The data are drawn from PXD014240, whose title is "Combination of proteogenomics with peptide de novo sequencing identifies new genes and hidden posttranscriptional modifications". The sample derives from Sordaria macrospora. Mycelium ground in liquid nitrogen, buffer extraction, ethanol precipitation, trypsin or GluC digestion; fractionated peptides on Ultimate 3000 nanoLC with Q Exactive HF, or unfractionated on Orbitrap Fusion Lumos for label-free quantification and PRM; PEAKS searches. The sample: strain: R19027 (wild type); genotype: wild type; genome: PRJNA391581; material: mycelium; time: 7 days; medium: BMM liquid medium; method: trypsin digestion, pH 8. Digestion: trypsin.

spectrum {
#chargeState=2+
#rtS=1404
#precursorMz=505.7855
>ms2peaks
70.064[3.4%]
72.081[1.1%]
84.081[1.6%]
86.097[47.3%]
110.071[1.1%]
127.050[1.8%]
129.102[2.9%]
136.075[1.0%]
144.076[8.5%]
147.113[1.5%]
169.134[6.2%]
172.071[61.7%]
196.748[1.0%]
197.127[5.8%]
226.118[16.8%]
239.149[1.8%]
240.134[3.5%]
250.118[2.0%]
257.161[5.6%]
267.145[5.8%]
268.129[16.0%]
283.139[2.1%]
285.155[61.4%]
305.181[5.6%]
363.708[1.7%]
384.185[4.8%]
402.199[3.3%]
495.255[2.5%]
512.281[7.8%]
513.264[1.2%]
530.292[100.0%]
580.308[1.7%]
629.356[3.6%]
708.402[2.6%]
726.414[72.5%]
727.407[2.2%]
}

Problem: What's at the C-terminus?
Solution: Lysine (K).

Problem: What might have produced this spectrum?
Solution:
- NGIPVPQGTK | 0.99

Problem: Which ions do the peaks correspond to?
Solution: y5 at 530.292 | y7 at 726.414 | b2 at 172.071 | b3 at 285.155 | imm L/I at 86.097 | int PQ at 226.118 | b3-NH3 at 268.129 | a2 at 144.076 | y5-H2O at 512.281 | int PV-CO at 169.134 | int PV at 197.127 | b3-H2O at 267.145 | a3 at 257.161 | y3 at 305.181 | int PQGT at 384.185 | y6 at 629.356 | imm P at 70.064 | y1-H2O at 129.102 | y7-H2O at 708.402 | int PQG at 283.139 | int PVPQGT at 580.308 | y7++ at 363.708 | imm K-NH3 at 84.081 | y1 at 147.113 | y5-NH3 at 513.264 | imm V at 72.081

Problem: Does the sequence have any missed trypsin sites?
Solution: Missed sites: 0.

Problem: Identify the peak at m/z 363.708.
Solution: m/z 363.708 represents y7++, namely the last 7 residues (PVPQGTK), charge 2+.

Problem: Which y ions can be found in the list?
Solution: y1, y3, y5, y6 and y7.

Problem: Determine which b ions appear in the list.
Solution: b2 and b3.